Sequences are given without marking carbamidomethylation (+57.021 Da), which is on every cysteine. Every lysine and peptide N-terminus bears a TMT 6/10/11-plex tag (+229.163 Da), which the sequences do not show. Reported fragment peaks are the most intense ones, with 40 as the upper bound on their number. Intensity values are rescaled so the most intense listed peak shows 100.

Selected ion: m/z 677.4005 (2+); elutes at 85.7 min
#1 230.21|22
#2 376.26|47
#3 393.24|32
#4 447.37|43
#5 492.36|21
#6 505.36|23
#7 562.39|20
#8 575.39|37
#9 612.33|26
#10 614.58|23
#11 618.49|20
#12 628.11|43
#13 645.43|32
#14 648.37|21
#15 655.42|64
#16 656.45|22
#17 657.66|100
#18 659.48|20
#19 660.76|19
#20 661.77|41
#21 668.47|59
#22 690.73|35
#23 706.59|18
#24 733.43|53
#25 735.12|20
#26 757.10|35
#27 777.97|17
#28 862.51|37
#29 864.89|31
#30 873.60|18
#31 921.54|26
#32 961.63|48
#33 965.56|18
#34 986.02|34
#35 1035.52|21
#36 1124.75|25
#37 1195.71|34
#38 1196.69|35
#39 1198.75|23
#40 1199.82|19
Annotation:
648.37: y6
862.51: y8
961.63: y9
393.24: b1
492.36: b2
706.59: b4
965.56: b7
575.39: b3-H2O
668.47: prec-H2O++
Putative peptide: YVTLTGTITR
Estimated probability: 0.99
Other contenders: -
Elemental formula: C58[13C]4H105N14[15N]O18 | Mass error: -0.2 ppm | Intensity explained: 23% | Bond coverage: 4 of 9 | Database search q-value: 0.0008 | Source protein: Transmembrane protein 169 (TMEM169, Q96HH4) | Residues: 101-110 | Species: Homo sapiens | Precursor neutral mass: 1352.786 Da

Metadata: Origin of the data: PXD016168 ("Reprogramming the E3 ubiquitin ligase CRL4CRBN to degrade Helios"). Species: Homo sapiens. Recorded for this sample: run type: fraction series; strain: Jurkat; material: cells; health: T-cell acute lymphoblastic leukemia cell line; time: 4 hours; tmt channels: vehicle (DMSO) x3, ALV1 1 µM, ALV2 1 µM; fraction: 15. The protease used was trypsin. The spectra come from Orbitrap Fusion Lumos, and fragmentation was by CID. Expect fragment mass errors of up to 0.5 m/z.